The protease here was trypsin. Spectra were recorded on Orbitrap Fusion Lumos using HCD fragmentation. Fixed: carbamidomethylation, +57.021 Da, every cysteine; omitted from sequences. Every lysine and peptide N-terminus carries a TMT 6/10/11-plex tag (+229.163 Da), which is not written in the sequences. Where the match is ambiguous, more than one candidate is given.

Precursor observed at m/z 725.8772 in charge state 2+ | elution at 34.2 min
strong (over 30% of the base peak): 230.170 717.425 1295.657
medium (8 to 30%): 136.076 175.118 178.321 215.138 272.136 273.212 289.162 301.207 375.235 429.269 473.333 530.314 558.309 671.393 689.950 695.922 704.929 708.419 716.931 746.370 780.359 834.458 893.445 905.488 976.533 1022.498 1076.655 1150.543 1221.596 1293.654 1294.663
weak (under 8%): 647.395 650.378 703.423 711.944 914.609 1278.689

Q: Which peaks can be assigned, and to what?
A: 175.12 y1 +R | 289.16 y2 +N | 780.36 y7 | 893.45 y8 +L | 1022.50 y9 +E | 1150.54 y10 +Q | 301.21 b1 +A | 429.27 b2 +Q | 558.31 b3 +E | 671.39 b4 +L | 834.46 b5 +Y | 905.49 b6 +A | 976.53 b7 +A | 272.14 y2-NH3 | 273.21 a1 | 530.31 a3 | 136.08 Y immonium | 230.17 cleaved tag

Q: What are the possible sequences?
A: AQELYAAGENR 0.99

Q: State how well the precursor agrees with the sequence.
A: The theoretical m/z is 725.8780, which gives an error of -1.1 ppm.

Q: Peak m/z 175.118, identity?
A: m/z 175.118: y1, the last residue (R), charge 1+.